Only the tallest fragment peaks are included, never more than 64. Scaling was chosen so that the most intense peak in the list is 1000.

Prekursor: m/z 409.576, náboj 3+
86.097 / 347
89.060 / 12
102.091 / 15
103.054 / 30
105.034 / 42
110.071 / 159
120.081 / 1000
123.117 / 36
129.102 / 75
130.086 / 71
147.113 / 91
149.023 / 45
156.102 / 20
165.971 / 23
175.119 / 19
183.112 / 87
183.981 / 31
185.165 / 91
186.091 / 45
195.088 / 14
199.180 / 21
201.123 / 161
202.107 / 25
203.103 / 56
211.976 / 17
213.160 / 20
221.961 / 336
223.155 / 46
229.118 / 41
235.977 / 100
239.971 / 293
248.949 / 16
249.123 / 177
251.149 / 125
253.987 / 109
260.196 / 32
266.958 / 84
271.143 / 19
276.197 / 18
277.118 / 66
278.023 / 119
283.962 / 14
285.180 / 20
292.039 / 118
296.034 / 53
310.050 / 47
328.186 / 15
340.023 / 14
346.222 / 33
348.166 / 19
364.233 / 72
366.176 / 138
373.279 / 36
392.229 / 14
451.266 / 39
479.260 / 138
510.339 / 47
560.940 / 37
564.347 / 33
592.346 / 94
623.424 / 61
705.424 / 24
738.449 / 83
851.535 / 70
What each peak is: 147.11 y1 +K; 260.20 y2 +L; 373.28 y3 +L; 510.34 y4 +H; 623.42 y5 +L; 738.45 y6 +D; 851.54 y7 +L; 277.12 b2 +FE; 129.10 y1-H2O; 130.09 y1-NH3; 249.12 a2; 185.17 internal-VL-CO; 201.12 internal-EV-CO; 213.16 internal-VL; 223.16 internal-LH-CO; 229.12 internal-EV; 251.15 internal-LH; 328.19 internal-VLD; 364.23 internal-LHL; 366.18 internal-DLH; 479.26 internal-LDLH; 86.10 L/I immonium; 110.07 H immonium; 120.08 F immonium
Sequence: FEVLDLHLLK
Estimated confidence: high, 99%
PTMs: none | Molecular formula: C59H95N13O15 | Calculated monoisotopic mass: 1225.7071 Da | Explained intensity: 59% | Protein match: T-complex protein 1 subunit theta (G4VPS5) | Position in protein: 496-505 | Taxon: Schistosoma mansoni | Precursor neutral mass: 1225.706 Da | Order not fixed by the main ion series: F1-E2

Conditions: This one is from Schistosoma mansoni. Conditions of this sample: material: male head; time: adult, 45 days after mouse infection; sex: male. The protease used was trypsin.